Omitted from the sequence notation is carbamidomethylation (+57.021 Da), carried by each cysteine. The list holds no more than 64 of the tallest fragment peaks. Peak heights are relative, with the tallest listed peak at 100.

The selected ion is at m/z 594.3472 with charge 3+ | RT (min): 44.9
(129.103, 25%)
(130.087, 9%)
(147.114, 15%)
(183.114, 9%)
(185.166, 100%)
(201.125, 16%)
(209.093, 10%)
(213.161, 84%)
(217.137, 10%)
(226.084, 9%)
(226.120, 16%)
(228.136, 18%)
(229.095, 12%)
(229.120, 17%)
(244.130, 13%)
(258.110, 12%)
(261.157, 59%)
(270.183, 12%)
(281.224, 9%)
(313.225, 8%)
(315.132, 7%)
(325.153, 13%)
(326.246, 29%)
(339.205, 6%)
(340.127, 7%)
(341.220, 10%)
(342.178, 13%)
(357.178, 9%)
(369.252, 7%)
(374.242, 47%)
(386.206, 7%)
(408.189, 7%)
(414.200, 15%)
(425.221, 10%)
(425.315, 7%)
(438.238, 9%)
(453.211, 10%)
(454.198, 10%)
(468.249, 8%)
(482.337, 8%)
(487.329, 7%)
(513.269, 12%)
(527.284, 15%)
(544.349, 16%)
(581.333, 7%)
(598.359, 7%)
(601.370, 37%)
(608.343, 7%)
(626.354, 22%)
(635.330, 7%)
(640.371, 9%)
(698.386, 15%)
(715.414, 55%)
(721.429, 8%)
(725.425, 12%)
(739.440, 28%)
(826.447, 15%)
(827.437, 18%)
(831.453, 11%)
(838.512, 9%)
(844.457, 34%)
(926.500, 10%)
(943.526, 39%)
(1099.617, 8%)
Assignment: LVIVGAEGVVENGGIINK [0.99]
Formula: C79H137N21O25; Measured neutral mass: 1780.020 Da; Order taken from the database: L1-V2, A6-E7
Peaks accounted for: 147.114: y1; 261.157: y2; 374.242: y3; 487.329: y4; 544.349: y5; 601.370: y6; 715.414: y7; 844.457: y8; 943.526: y9; 1099.617: y11; 213.161: b2; 326.246: b3; 425.315: b4; 482.337: b5; 739.440: b8; 838.512: b9; 129.103: y1-H2O; 130.087: y1-NH3; 244.130: y2-NH3; 698.386: y7-NH3; 826.447: y8-H2O; 827.437: y8-NH3; 926.500: y9-NH3; 721.429: b8-H2O; 185.166: a2; 201.125: internal VE-CO; 228.136: internal IN; 229.095: internal NGG; 229.120: internal VE; 258.110: internal GAE; 270.183: internal IVG; 315.132: internal GAEG; 341.220: internal IIN; 342.178: internal NGGI; 357.178: internal VGAE; 369.252: internal VIVG

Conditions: The analysed material came from Homo sapiens. MS/MS fragmentation: HCD.